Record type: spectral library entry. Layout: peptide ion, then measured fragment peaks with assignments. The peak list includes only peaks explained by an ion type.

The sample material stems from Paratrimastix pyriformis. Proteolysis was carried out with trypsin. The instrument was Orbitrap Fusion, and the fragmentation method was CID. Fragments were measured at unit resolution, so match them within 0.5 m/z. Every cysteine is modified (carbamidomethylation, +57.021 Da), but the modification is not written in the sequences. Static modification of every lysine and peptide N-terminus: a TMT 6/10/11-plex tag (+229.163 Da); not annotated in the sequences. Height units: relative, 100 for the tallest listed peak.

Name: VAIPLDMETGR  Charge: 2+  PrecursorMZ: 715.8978
301.41, int 10 <a1>; 329.25, int 22 <b1>; 333.21, int 15 <y3>; 372.25, int 5 <a2>; 400.31, int 59 <b2>; 485.38, int 12 <a3>;
513.41, int 81 <b3>; 593.23, int 88 <y5>; 594.39, int 5 <y5+i>; 706.90, int 19 <p-H2O^2>; 708.41, int 5 <y6>; 838.56, int 69 <b6>;
839.70, int 4 <b6+i>; 901.47, int 5 <y8-NH3>; 918.61, int 100 <y8>; 1031.60, int 18 <y9>; 1098.65, int 18 <b8>; 1102.77, int 44 <y10>
Certainty: 0.99

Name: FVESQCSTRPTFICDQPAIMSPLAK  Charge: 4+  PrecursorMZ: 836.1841
329.39, int 16 <y4^2>; 372.71, int 9 <y5^2>; 376.36, int 13 <y1>; 447.25, int 17 <y2>; 560.41, int 7 <y3>; 578.85, int 10 <y9^2>;
657.36, int 100 <y4>; 658.49, int 26 <y4+i>; 663.05, int 23 <b9^2>; 744.46, int 46 <y5>; 745.51, int 11 <y5+i>; 761.93, int 32 <b11^2>;
875.58, int 30 <y6>; 876.69, int 10 <y6+i>; 891.84, int 25 <b13^2>; 971.95, int 10 <b14^2>; 1029.72, int 7 <b15^2>; 1093.54, int 59 <b16^2>;
1177.56, int 15 <b18^2>; 1234.59, int 39 <b19^2>
Certainty: 0.99